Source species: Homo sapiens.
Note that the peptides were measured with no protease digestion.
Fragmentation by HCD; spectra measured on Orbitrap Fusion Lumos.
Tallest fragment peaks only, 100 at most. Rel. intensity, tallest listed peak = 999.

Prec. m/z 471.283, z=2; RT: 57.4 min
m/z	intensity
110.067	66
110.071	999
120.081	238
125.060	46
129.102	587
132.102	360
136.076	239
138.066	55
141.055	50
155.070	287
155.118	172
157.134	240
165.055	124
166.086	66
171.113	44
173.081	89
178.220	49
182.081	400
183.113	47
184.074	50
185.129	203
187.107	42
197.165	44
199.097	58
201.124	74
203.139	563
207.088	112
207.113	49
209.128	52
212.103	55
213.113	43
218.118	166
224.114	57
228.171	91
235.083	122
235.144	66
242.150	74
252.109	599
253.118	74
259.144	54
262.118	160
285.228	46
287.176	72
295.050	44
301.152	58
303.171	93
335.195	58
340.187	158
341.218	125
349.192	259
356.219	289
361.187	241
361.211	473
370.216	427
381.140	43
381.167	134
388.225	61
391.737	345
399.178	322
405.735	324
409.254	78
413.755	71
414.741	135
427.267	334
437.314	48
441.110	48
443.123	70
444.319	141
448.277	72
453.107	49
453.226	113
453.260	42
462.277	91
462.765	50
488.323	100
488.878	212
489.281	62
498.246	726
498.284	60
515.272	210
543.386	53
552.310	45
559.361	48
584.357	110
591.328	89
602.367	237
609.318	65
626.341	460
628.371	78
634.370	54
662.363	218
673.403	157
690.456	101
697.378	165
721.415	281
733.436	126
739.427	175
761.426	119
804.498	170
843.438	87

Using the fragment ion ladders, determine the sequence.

In neutral form, the 2+ precursor at m/z 471.283 has a mass of 940.551 Da.

For the y series, read from the C-terminus and start from water plus a proton (19.018):
y1 132.102: +113.084 = L/I
y2 203.139: +71.037 = A
y4 444.319: +241.180 = a gap, perhaps K + L/I
y5 543.386: +99.067 = V
y6 690.456: +147.070 = F
y7 804.498: +114.042 = N
Remainder from the last y ion to MH+: 137.06 = H

b ions: N-terminus first, starting mass one proton (1.007):
b2 252.109: +251.102 = a gap, perhaps H + N
b3 399.178: +147.069 = F
b4 498.246: +99.068 = V
b5 626.341: +128.095 = K
b6 739.427: +113.086 = L/I
From: last b ion; to: whole peptide (MH+ - H2O); difference: 184.12 = a gap, perhaps A + L/I

Matched peptide: HNFVKIAL. Calculated mass: 940.549 Da. The steps do not tell L from I, so the letters chosen there are not shown by the ladders.

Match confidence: very high, 99%
Matched peaks:
110.07	immonium H
120.08	immonium F
132.10	y1
185.13	y2-H2O
203.14	y2
224.11	a2
228.17	internal VK
235.08	b2-NH3
252.11	b2
262.12	internal NF
361.19	internal NFV
361.21	b6-H2O^2+
370.22	b6^2+
381.17	b3-H2O
399.18	b3
405.74	b7^2+
444.32	y4
462.28	parent-H2O^2+
462.77	parent-NH3^2+
488.32	internal FVKI
489.28	internal NFVK
498.25	b4
543.39	y5
609.32	b5-NH3
626.34	b5
690.46	y6
721.42	b6-H2O
739.43	b6
804.50	y7